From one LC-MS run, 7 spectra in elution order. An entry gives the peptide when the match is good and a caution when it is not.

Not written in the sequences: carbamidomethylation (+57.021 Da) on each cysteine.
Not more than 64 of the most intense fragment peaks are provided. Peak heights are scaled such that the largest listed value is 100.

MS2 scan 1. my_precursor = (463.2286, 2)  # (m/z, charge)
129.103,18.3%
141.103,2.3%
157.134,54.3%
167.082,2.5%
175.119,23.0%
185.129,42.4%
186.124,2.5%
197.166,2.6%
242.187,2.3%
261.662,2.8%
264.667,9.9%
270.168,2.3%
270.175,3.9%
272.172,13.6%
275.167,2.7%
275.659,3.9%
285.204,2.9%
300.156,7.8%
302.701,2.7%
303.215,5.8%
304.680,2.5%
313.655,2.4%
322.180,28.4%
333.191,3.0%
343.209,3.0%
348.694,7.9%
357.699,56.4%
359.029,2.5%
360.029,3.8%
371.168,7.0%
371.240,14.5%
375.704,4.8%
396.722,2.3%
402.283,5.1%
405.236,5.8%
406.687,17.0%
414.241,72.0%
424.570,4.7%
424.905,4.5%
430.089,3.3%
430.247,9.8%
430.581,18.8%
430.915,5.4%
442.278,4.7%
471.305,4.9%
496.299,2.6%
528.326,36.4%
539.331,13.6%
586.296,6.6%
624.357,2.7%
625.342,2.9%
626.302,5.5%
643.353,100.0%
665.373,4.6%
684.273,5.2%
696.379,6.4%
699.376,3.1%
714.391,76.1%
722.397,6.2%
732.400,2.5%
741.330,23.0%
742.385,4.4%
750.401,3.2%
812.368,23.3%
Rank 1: IADGS(ph)VKR
ID confidence: almost certain, 99%
Interpreted peaks: 157.134 (a2+), 175.119 (y1+), 185.129 (b2+), 264.667 (y5-H3PO4++), 285.204 (y2-H2O+), 300.156 (b3+), 303.215 (y2+), 313.655 (y5++), 322.180 (y6-H3PO4++), 357.699 (y7-H3PO4++), 371.168 (y6++), 402.283 (y3+), 406.687 (y7++), 414.241 (parent-H3PO4++), 471.305 (y4-H3PO4+), 528.326 (y5-H3PO4+), 626.302 (y5+), 643.353 (y6-H3PO4+), 714.391 (y7-H3PO4+), 741.330 (y6+), 812.368 (y7+)

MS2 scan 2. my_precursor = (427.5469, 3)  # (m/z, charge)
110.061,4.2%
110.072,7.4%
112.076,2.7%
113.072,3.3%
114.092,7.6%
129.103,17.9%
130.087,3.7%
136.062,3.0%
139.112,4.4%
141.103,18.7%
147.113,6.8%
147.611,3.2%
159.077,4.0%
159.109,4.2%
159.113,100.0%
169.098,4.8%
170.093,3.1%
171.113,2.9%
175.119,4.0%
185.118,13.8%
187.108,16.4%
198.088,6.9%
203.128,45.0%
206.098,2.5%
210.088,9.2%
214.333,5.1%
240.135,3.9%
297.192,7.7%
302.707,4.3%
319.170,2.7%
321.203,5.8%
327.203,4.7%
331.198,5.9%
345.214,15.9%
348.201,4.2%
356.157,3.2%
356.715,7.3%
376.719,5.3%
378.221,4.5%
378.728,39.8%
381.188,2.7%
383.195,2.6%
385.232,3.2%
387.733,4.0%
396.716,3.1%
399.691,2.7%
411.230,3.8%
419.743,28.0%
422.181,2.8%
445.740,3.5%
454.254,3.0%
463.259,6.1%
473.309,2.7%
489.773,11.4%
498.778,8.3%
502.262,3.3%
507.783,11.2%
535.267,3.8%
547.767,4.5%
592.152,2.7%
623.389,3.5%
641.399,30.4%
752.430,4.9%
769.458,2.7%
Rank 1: SVASS(ph)QPAKPTK
ID confidence: highly likely, 90%
Also possible: SVAS(ph)SQPAKPTK [less likely, 10%]
Interpreted peaks, assuming the first: 129.103 (y1-H2O+), 130.087 (y1-NH3+), 147.113 (y1+), 159.077 (internal-AS), 159.113 (a2+), 169.098 (b2-H2O+), 171.113 (internal-VA), 187.108 (b2+), 240.135 (b3-H2O+), 297.192 (internal-PAK), 321.203 (y6++), 327.203 (y3-H2O+), 345.214 (y3+), 376.719 (y7-NH3++), 385.232 (y7++), 419.743 (y8-H3PO4++), 463.259 (y9-H3PO4++), 473.309 (y4+), 498.778 (y10-H3PO4++), 547.767 (y10++), 623.389 (y6-H2O+), 641.399 (y6+), 752.430 (y7-NH3+), 769.458 (y7+)

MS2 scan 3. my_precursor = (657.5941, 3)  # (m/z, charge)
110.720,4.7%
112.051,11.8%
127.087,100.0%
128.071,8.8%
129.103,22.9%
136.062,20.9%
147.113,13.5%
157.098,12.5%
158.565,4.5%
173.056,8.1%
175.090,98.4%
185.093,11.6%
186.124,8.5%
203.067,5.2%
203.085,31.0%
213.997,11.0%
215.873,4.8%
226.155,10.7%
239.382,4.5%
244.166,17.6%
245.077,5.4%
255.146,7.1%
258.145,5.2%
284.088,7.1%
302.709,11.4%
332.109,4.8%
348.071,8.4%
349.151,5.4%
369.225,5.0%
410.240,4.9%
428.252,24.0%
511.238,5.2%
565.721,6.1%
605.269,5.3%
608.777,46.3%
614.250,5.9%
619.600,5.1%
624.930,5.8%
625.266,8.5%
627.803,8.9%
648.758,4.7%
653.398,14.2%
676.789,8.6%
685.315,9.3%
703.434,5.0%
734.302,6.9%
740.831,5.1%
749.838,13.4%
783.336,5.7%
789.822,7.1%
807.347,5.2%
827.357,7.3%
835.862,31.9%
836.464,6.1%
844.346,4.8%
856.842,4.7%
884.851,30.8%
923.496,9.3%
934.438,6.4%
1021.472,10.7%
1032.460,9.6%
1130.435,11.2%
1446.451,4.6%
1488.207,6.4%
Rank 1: AMGDEDSDESGGS(ph)PKPSPK
ID confidence: almost certain, 98%
Interpreted peaks: 129.103 (y1-H2O+), 147.113 (y1+), 157.098 (y3-H2O++), 173.056 (internal-GD), 175.090 (a2+), 185.093 (internal-PS), 203.067 (internal-DS), 203.085 (b2+), 226.155 (y2-H2O+), 244.166 (y2+), 245.077 (internal-DE), 332.109 (internal-EDS), 410.240 (y4-H2O+), 428.252 (y4+), 511.238 (y10++), 624.930 (parent-H3PO4+++), 625.266 (parent-H3PO4+++ isotope), 627.803 (y13-H3PO4++), 653.398 (y6+), 676.789 (y13++), 685.315 (y14-H3PO4++), 734.302 (y14++), 749.838 (y15-H3PO4++), 789.822 (y15-H2O++), 807.347 (y16-H3PO4++), 835.862 (y17-H3PO4++), 836.464 (y9-H3PO4+), 884.851 (y17++), 923.496 (y10-H3PO4+), 934.438 (y9+), 1021.472 (y10+)

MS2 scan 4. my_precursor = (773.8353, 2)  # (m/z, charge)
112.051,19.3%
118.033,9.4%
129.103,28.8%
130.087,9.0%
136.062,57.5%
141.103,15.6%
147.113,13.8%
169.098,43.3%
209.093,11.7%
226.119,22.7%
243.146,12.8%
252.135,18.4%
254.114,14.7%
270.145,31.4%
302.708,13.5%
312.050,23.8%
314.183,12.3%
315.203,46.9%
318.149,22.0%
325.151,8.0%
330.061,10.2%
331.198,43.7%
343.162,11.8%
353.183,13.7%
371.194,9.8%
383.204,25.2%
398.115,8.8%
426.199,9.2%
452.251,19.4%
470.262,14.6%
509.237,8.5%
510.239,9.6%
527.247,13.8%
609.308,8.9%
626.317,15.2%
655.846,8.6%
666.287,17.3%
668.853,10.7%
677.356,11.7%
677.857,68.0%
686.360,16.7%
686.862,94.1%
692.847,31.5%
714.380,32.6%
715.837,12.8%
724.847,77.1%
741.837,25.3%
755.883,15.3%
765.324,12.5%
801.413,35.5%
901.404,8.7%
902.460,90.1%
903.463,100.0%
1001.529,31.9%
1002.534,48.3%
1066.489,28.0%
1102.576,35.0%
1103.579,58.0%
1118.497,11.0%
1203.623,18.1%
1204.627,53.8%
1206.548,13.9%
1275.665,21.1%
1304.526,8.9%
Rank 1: NKAS(ph)PQSEFM(ox)PSK
ID confidence: highly likely, 90%
Interpreted peaks: 129.103 (y1-H2O+), 130.087 (y1-NH3+), 147.113 (y1+), 226.119 (b2-NH3+), 243.146 (b2+), 314.183 (b3+), 331.198 (y3+), 383.204 (b4-H3PO4+), 724.847 (parent-H3PO4++), 741.837 (parent-CH4SO++), 765.324 (parent-NH3++), 1066.489 (y9+), 1118.497 (b10-H3PO4+), 1206.548 (y11-H3PO4+), 1304.526 (y11+)

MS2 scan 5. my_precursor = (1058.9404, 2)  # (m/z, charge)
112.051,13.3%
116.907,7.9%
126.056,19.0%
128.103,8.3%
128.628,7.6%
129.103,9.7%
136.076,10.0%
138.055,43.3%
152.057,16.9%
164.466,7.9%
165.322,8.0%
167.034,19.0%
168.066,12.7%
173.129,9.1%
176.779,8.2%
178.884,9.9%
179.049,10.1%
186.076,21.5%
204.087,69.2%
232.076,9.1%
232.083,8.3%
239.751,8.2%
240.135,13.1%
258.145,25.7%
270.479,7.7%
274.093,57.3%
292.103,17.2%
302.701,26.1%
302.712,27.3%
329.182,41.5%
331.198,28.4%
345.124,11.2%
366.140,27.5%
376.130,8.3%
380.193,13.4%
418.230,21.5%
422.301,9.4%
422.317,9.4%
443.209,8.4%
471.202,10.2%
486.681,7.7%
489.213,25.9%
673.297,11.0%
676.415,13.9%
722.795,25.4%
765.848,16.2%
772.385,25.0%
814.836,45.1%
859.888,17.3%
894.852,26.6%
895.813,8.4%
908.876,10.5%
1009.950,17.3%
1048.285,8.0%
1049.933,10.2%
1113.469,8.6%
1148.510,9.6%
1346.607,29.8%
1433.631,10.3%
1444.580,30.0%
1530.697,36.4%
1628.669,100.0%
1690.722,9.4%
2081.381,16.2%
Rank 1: GSLACPSPTCFS(ph)PQESPSK
ID confidence: almost certain, 98%
Interpreted peaks: 129.103 (y1-H2O+), 232.076 (internal-AC), 240.135 (b3-H2O+), 258.145 (b3+), 329.182 (b4+), 331.198 (y3+), 345.124 (internal-CPS), 418.230 (y4+), 471.202 (b5-H2O+), 489.213 (b5+), 673.297 (b7+), 722.795 (y12++), 765.848 (y14-H3PO4++), 772.385 (y7+), 814.836 (y14++), 894.852 (y15++), 1009.950 (parent-H3PO4++), 1049.933 (parent-H2O++), 1148.510 (y10-H3PO4+), 1346.607 (y12-H3PO4+), 1433.631 (y13-H3PO4+), 1444.580 (y12+), 1530.697 (y14-H3PO4+), 1628.669 (y14+), 1690.722 (y15-H3PO4+)

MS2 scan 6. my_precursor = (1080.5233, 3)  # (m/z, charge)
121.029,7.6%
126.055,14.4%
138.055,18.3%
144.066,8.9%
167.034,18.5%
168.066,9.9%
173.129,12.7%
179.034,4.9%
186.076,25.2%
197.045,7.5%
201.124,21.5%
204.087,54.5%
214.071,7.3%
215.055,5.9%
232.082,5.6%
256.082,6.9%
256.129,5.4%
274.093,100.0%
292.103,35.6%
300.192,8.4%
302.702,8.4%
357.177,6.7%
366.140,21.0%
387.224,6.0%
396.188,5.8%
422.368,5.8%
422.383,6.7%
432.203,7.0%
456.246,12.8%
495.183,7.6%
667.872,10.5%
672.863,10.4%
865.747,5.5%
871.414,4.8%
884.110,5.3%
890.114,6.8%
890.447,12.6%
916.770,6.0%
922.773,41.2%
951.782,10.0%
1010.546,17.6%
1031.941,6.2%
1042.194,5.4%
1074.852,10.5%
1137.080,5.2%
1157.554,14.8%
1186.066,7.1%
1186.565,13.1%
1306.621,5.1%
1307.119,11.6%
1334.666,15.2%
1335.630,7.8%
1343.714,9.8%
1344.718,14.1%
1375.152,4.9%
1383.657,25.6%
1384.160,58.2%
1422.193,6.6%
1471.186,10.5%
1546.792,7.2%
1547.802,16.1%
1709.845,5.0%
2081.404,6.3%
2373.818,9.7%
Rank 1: TVVSSPGPGSGPGPGTTSGASS(ph)PARPATPLVPCR
ID confidence: about even, 50%
Also possible: TVVSSPGPGSGPGPGTTSGAS(ph)SPARPATPLVPCR [less likely, 15%]; TVVSSPGPGSGPGPGTTS(ph)GASSPARPATPLVPCR [less likely, 10%]; TVVSSPGPGSGPGPGTT(ph)SGASSPARPATPLVPCR [less likely, 5%]
Interpreted peaks, assuming the first: 173.129 (a2+), 201.124 (b2+), 256.129 (internal-PGT), 300.192 (b3+), 357.177 (internal-PGTT), 387.224 (b4+), 396.188 (internal-PGPGS), 432.203 (y3+), 456.246 (b5-H2O+), 667.872 (y12++), 1010.546 (y9+), 1074.852 (parent-NH3+++), 1137.080 (y24-H3PO4++), 1157.554 (y23++), 1186.066 (y24++), 1186.565 (y24++ isotope), 1306.621 (y27++), 1307.119 (y27++ isotope), 1334.666 (y29-H3PO4++), 1375.152 (y29-NH3++), 1383.657 (y29++), 1384.160 (y29++ isotope)

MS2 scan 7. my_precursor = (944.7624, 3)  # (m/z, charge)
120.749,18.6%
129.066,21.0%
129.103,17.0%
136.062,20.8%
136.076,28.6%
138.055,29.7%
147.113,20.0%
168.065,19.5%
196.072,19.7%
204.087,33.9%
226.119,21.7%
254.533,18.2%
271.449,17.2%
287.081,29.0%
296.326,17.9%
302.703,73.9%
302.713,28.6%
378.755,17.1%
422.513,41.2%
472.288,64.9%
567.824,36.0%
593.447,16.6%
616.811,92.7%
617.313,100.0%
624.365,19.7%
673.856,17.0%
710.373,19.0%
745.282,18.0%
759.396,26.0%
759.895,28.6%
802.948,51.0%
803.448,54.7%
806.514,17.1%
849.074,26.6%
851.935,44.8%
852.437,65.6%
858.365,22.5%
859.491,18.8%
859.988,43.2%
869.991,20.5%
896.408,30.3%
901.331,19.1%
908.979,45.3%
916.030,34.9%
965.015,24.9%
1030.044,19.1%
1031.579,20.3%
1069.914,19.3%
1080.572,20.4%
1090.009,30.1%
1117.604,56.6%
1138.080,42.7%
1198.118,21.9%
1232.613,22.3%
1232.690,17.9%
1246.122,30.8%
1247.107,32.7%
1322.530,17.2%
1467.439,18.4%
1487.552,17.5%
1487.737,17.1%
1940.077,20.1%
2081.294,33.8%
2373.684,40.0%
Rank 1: S(ph)SSCGDTELLGQATLPVGS(ph)PSRPLSR
ID confidence: less likely, 35%
Also possible: SSS(ph)CGDTELLGQATLPVGS(ph)PSRPLSR [less likely, 15%]; SS(ph)SCGDTELLGQATLPVGS(ph)PSRPLSR [less likely, 15%]; S(ph)SSCGDTELLGQATLPVGSPS(ph)RPLSR [less likely, 10%]
Interpreted peaks, assuming the first: 472.288 (y4+), 567.824 (y11-H3PO4++), 616.811 (y11++), 617.313 (y11++ isotope), 624.365 (y12-H3PO4++), 759.396 (y14++), 759.895 (y14++ isotope), 802.948 (y16-H3PO4++), 803.448 (y16-H3PO4++ isotope), 851.935 (y16++), 852.437 (y16++ isotope), 859.491 (y17-H3PO4++), 916.030 (y18-H3PO4++), 965.015 (y18++), 1232.613 (y11+)

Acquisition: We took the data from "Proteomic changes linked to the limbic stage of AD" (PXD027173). This sample is of Homo sapiens origin. Sample conditions: material: brain tissue, hippocampal formation; clinical group: Alzheimer's disease (Braak stage III-IV); extract: Fe(III)-IMAC phosphopeptide enrichment. Cleaved with trypsin. Note that the data were acquired on Q Exactive HF with HCD fragmentation.